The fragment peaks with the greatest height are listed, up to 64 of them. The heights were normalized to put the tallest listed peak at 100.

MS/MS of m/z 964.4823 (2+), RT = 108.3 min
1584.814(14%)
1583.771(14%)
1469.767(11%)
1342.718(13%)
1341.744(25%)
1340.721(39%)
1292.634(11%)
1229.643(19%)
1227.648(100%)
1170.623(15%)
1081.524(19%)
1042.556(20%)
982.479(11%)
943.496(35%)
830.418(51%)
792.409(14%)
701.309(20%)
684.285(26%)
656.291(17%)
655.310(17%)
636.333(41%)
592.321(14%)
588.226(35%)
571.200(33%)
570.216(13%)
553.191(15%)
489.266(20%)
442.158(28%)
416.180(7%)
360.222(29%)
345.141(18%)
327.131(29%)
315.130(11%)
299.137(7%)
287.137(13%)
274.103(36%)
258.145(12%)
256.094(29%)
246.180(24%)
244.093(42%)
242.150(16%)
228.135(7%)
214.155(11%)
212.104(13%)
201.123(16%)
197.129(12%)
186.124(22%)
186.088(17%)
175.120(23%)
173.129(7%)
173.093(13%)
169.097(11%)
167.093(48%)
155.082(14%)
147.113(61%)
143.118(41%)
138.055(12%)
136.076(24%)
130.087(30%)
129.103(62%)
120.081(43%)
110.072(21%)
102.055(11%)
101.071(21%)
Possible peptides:
1) GDTANEIGQVLH(+57.02)FENVK 90%
PTMs: carbamidomethylation on H12
Theoretical neutral mass: 1926.9436 Da
Backbone bonds with an ion: 14 of 16
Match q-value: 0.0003
From protein: Serpin B5 (SERPINB5, P36952)
Precursor neutral mass: 1926.950 Da
Order not shown by the fragments: G1-T3
Matched peaks: 101.071 is imm(Q), 102.055 is imm(E), 110.072 is imm(H), 120.081 is imm(F), 129.103 is y(1)-H2O, 130.087 is y(1)-NH3, 147.113 is y(1), 155.082 is internal TA-H2O, 173.093 is internal TA, 186.088 is internal AN, 228.135 is internal QV, 244.093 is internal NE, 246.180 is y(2), 256.094 is b(3)-H2O, 274.103 is b(3), 287.137 is internal TAN, 315.130 is internal ANE, 327.131 is b(4)-H2O, 345.141 is b(4), 360.222 is y(3), 416.180 is internal TANE, 442.158 is b(5)-NH3, 489.266 is y(4), 570.216 is b(6)-H2O, 571.200 is b(6)-NH3, 588.226 is b(6), 636.333 is y(5), 684.285 is b(7)-NH3, 701.309 is b(7), 792.409 is y(13)^2, 830.418 is y(6), 943.496 is y(7), 1042.556 is y(8), 1081.524 is b(11)-NH3, 1170.623 is y(9), 1227.648 is y(10), 1292.634 is b(12), 1340.721 is y(11), 1469.767 is y(12)

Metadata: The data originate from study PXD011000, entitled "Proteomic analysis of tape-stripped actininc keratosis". The sample material stems from Homo sapiens. Experimental condition: material: skin stratum corneum (tape strip); clinical group: actinic keratosis lesion. Peptides were generated by digestion with trypsin. Fragmentation: HCD; instrument: Q Exactive.